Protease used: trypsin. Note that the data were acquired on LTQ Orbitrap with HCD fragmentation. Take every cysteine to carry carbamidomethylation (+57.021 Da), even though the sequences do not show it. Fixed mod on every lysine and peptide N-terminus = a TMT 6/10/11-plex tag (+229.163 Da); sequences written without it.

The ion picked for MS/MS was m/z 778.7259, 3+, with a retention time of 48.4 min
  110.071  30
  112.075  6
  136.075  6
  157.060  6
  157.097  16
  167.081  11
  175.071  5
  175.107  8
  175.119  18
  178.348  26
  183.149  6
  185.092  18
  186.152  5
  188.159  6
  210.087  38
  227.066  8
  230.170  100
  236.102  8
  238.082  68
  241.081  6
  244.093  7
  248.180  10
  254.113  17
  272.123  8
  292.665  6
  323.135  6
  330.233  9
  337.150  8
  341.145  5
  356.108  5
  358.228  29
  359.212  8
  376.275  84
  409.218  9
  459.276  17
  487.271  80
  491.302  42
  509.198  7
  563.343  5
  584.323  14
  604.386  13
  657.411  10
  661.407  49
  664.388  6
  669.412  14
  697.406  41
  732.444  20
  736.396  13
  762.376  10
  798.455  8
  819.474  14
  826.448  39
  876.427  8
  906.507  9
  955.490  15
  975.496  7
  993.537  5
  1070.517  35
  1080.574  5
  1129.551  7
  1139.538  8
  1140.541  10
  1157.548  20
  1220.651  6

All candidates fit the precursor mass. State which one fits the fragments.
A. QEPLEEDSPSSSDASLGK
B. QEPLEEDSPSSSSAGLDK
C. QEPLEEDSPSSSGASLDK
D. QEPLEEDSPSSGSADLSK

B, that is, QEPLEEDSPSSSSAGLDK. Ion matches (b and y): 13 for A, 17 for B, 15 for C and 12 for D.

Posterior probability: 99%
Assignments: {"y1 +K": 376.275, "y2 +D": 491.302, "y3 +L": 604.386, "y4 +G": 661.407, "y5 +A": 732.444, "y6 +S": 819.474, "y7 +S": 906.507, "y8 +S": 993.537, "y9 +S": 1080.574, "b1 +Q": 358.228, "b2 +E": 487.271, "b3 +P": 584.323, "b4 +L": 697.406, "b5 +E": 826.448, "b6 +E": 955.490, "b7 +D": 1070.517, "b8 +S": 1157.548, "b8-H2O": 1139.538, "a1": 330.233, "a2": 459.276, "a4": 669.412, "a5": 798.455, "a8": 1129.551, "internal SS-H2O": 157.060, "internal SP-CO": 157.097, "internal SP-H2O": 167.081, "internal SS": 175.071, "internal SP": 185.092, "internal SPS-H2O": 254.113, "internal SPS": 272.123, "tag ion": 230.170, "b8-H2O iso1": 1140.541}